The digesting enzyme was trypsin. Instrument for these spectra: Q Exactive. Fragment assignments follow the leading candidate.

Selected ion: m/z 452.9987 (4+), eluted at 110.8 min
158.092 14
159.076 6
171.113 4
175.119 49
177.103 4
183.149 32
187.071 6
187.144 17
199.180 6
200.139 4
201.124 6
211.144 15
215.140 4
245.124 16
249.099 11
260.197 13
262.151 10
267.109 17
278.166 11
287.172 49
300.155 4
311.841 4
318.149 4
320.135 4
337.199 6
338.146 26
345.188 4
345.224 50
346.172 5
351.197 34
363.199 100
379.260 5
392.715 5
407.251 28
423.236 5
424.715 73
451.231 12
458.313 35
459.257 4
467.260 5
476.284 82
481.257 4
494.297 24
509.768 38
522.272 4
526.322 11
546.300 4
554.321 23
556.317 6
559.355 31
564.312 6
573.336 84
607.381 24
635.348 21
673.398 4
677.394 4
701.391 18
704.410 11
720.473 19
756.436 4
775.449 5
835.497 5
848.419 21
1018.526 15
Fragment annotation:
363.199 → y3
573.336 → y5
476.284 → y4
424.715 → b6²⁺
287.172 → y5²⁺
175.119 → y1
509.768 → b8²⁺
351.197 → b5²⁺
183.149 → int PL-CO
407.251 → b3
554.321 → b4
848.419 → b6
701.391 → b5
187.144 → int LT-CO
245.124 → y2-NH3
1018.526 → b8
211.144 → int PL
158.092 → y1-NH3
526.322 → a4
278.166 → y5-H2O²⁺
262.151 → y2
346.172 → y3-NH3
379.260 → a3
318.149 → int M(+15.99)IG
345.188 → y3-H2O
481.257 → b7²⁺
171.113 → int IG
215.140 → int LT
459.257 → y4-NH3
673.398 → a5
Suggested sequence: RLHFFM(+15.99)IGFAPLTSR
Match confidence: very strong, 99%
Formula: C85H129N23O19S | Precursor mass error: +5.6 ppm | Matched intensity: 66% | Bond coverage: 11 of 14 | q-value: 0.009 | From protein: Tubulin beta chain (A1YZ12) | Location: 247-261 | Order not shown by the fragments: R1-H3, F9-A10